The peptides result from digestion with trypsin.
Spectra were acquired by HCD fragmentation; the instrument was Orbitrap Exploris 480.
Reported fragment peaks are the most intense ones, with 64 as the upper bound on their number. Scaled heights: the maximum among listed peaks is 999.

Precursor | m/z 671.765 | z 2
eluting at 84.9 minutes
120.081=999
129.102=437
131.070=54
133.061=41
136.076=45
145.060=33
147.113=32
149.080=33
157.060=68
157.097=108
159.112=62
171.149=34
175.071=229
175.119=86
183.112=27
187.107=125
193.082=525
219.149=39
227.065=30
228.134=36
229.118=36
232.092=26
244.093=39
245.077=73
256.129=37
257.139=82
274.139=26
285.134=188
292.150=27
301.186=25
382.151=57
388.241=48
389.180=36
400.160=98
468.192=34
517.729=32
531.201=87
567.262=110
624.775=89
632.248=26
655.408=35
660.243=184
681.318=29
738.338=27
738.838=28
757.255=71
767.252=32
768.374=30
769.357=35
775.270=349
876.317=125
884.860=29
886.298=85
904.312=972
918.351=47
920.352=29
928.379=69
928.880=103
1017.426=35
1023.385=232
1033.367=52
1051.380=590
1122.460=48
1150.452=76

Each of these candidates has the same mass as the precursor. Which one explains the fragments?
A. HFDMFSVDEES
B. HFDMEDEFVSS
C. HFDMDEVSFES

Option B, HFDMEDEFVSS.

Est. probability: 99%
Interpreted peaks: imm F (120.081) | int(VS-CO) (159.112) | y2-H2O (175.071) | int(VS) (187.107) | y2 (193.082) | int(ED-H2O) (227.065) | int(ED) (245.077) | a2 (257.139) | y3-H2O (274.139) | b2 (285.134) | y3 (292.150) | b3-H2O (382.151) | b3 (400.160) | b4 (531.201) | a5 (632.248) | b5 (660.243) | b6-H2O (757.255) | b6 (775.270) | a7 (876.317) | b7-H2O (886.298) | b7 (904.312) | a8 (1023.385) | b8-H2O (1033.367) | b8 (1051.380) | a9 (1122.460) | b9 (1150.452)